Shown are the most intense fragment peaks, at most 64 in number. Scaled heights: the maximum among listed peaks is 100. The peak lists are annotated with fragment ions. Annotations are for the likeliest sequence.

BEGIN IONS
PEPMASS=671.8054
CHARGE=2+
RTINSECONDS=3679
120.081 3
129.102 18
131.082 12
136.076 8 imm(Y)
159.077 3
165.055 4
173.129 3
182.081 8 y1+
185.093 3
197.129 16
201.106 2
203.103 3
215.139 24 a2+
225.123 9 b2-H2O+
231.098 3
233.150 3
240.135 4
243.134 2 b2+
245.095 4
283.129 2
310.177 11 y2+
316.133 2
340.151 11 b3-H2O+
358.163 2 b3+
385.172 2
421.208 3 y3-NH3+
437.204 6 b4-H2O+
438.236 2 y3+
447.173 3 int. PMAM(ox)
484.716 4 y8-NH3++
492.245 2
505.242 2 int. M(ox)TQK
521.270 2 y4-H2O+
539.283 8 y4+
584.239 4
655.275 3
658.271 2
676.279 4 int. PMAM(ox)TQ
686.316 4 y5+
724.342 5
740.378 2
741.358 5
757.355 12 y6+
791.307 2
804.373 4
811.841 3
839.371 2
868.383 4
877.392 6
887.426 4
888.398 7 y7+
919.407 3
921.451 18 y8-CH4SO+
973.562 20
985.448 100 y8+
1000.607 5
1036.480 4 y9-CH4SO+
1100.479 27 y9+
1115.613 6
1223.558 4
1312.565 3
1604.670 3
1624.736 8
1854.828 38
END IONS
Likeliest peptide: ELDPMAM(ox)TQKY (moderate, 75%); alternatively ELDPM(ox)AMTQKY (very low, 20%)
Localization is not certain.

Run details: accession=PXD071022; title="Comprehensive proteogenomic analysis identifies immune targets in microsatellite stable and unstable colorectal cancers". Sampled organism(s): Homo sapiens. The sample: material: primary tumor tissue (colon); clinical group: colorectal adenocarcinoma; extract: HLA class I peptides (W6/32 immunoprecipitation). Protease digestion: not performed. Instrument for these spectra: Orbitrap Ascend.